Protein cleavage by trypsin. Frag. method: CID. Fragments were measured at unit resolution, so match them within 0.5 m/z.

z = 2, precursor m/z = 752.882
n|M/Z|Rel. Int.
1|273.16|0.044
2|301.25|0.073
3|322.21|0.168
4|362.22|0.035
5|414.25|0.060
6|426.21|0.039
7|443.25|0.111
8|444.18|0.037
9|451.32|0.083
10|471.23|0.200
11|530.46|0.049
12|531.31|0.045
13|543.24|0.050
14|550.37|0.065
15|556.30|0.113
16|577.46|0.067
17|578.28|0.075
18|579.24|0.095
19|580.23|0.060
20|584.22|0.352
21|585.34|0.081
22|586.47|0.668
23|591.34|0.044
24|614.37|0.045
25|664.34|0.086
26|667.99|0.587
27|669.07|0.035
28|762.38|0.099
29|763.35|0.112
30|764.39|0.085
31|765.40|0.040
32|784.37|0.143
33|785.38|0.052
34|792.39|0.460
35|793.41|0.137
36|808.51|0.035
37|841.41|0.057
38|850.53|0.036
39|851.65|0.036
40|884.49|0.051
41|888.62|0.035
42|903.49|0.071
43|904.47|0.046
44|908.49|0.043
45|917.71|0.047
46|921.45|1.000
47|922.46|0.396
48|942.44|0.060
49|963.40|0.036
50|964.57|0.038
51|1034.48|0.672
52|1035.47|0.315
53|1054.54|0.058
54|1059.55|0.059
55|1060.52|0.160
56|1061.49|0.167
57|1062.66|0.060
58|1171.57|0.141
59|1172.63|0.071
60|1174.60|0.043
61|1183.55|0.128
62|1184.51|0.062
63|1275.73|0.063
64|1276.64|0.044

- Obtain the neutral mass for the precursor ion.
  Take the m/z, subtract 1.00728, multiply what remains by 2, and you get 1503.749 Da.

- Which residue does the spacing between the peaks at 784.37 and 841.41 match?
  Gap 57.04: glycine (G), residue mass 57.02.

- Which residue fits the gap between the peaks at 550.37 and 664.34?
  That is a gap of 113.97, so it matches asparagine (N) (residue mass 114.04).

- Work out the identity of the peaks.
  - 322.21: y2 +FR
- 451.32: y3 +E
- 550.37: y4 +V
- 664.34: y5 +N
- 792.39: y7 +AG
- 921.45: y8 +E
- 1034.48: y9 +L
- 1171.57: y10 +H
- 586.47: y10++
- 667.99: y11++ +Y
- 471.23: b4
- 584.22: b5 +L
- 784.37: b7 +EA
- 841.41: b8 +G
- 1054.54: b10 +NV
- 1183.55: b11 +E
- 903.49: y8-H2O
- 443.25: a4
- 556.30: a5
- 585.34: b5 isotope
- 785.38: b7 isotope
- 793.41: y7 isotope
- 922.46: y8 isotope
- 1035.47: y9 isotope
- 1172.63: y10 isotope
- 1184.51: b11 isotope

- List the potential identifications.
  AVYHLEAGNVEFR
Reliability: high, 99%
Alternatives: none

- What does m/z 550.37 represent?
  That peak, m/z 550.37, is y4: the last 4 residues (VEFR), charge 1+.

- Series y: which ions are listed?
  y2, y3, y4, y5, y7, y8, y9, y10 and y11.